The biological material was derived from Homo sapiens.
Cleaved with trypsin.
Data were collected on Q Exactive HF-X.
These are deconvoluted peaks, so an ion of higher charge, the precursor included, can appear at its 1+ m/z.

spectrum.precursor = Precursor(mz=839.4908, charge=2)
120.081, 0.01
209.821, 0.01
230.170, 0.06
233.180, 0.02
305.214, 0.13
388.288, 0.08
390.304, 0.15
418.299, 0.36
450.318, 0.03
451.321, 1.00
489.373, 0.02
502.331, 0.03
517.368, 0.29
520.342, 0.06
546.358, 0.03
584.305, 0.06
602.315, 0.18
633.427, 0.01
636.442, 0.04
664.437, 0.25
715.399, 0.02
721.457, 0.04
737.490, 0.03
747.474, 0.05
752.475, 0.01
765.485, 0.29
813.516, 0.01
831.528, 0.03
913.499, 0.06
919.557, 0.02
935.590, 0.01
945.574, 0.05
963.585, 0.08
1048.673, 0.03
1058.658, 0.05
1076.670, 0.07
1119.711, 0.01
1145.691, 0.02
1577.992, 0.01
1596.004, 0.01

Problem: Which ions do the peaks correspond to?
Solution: 451.321 = y1; 602.315 = y2; 715.399 = y3; 913.499 = y5; 418.299 = b1; 517.368 = b2; 664.437 = b3; 765.485 = b4; 963.585 = b6; 1076.670 = b7; 584.305 = y2-H2O; 747.474 = b4-H2O; 945.574 = b6-H2O; 1058.658 = b7-H2O; 390.304 = a1; 489.373 = a2; 636.442 = a3; 737.490 = a4; 935.590 = a6; 1048.673 = a7; 120.081 = immonium F; 305.214 = whole tag

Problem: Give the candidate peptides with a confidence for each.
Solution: (+304.21)-IVFTPTIC(+47.98)K(+304.21)
Probability correct: 0.90
Lower-ranked matches: n/a

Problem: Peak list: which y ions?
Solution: y1, y2, y3 and y5.

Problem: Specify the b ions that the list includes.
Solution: b1, b2, b3, b4, b6 and b7.

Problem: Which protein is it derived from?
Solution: Latent-transforming growth factor beta-binding protein 2 (LTBP2, Q14767), residues 353 to 361.